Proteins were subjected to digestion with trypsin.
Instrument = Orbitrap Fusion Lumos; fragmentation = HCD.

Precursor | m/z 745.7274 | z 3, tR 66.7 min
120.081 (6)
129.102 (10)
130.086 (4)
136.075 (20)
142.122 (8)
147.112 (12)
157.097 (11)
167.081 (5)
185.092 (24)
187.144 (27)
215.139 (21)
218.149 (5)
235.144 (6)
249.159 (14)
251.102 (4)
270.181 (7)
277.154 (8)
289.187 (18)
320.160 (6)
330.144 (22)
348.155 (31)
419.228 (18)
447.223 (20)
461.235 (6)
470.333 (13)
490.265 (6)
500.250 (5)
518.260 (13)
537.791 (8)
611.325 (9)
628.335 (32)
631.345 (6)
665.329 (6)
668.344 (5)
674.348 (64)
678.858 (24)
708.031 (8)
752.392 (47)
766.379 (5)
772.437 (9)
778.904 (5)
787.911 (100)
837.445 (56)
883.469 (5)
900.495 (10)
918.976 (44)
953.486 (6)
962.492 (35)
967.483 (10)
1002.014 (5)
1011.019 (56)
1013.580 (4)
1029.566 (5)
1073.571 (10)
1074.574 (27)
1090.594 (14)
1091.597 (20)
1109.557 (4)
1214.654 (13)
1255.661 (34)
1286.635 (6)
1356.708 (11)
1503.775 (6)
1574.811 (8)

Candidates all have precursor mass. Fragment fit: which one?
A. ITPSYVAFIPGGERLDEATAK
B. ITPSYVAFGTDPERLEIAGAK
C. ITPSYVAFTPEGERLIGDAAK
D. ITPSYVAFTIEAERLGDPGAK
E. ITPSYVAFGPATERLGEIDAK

Choose C, ITPSYVAFTPEGERLIGDAAK. Looking at matched b and y ions, we get 13 for A, 13 for B, 18 for C, 15 for D and 13 for E.

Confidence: almost certain, 99%
Fragment annotation:
mz,ion
147.112,y1
218.149,y2
289.187,y3
461.235,y5
1029.566,y10
1255.661,y12
628.335,y12^2
1356.708,y13
678.858,y13^2
1503.775,y14
752.392,y14^2
1574.811,y15
787.911,y15^2
837.445,y16^2
918.976,y17^2
962.492,y18^2
1011.019,y19^2
674.348,y19^3
708.031,y20^3
215.139,b2
129.102,y1-18
130.086,y1-17
778.904,y15-18^2
953.486,y18-18^2
1002.014,y19-18^2
766.379,b14-17^2
187.144,a2
157.097,internal-PS-28
167.081,internal-PS-18
185.092,internal-PS
251.102,internal-SY
320.160,internal-AFT
330.144,internal-PSY-18
348.155,internal-PSY
419.228,internal-VAFT
447.223,internal-PSYV
518.260,internal-PSYVA
665.329,internal-PSYVAF
120.081,Imm-F
136.075,Imm-Y